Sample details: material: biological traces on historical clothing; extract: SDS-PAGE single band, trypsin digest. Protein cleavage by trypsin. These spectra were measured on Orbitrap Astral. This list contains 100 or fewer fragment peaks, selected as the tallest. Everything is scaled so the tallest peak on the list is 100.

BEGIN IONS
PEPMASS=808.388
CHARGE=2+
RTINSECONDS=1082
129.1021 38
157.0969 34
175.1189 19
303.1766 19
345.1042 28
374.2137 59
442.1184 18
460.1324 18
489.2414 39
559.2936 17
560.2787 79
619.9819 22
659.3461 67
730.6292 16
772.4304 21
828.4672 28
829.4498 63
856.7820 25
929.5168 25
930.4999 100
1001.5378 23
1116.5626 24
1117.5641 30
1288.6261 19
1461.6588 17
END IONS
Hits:
  GVGNGN(deam)DATGLVAN(deam)AQR (prob. 50%)
  GVGN(deam)GNDATGLVAN(deam)AQR (prob. 45%)
The fragments leave the site open.
Neutral mass: 1614.761 Da
Fragment annotation (first sequence):
a2 129.1021
b2 157.0969
y1 175.1189
y2 303.1766
y3 374.2137
y4 489.2414
y5 560.2787
y6 659.3461
y7 772.4304
y8 829.4498
y9 930.4999
y10 1001.5378
y11 1116.5626
y11+i 1117.5641